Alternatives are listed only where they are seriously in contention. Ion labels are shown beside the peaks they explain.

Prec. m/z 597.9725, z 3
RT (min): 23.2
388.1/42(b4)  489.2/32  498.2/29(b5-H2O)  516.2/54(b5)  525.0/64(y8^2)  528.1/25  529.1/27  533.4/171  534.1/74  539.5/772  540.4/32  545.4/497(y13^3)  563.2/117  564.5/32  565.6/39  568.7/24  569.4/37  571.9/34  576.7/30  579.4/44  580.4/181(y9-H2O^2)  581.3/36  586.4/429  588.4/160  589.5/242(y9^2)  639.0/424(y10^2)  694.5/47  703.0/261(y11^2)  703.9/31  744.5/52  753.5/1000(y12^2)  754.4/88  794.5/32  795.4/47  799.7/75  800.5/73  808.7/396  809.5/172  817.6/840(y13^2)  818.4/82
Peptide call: SAQTQVEQQNFEVRK
Confidence in the match: 0.90
Calculated mass: 1790.8911 Da
Share of listed intensity explained: 53%
From protein: Protein translocase subunit SecA 1 (secA1, P9WGP5)

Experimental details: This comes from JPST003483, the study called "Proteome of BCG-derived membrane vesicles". The biological source of the sample is Mycobacterium tuberculosis variant bovis BCG. Peptides were produced with trypsin as the protease. Data were collected on LTQ Orbitrap Velos Pro. Fragment masses are of low resolution, good to about 0.5 m/z.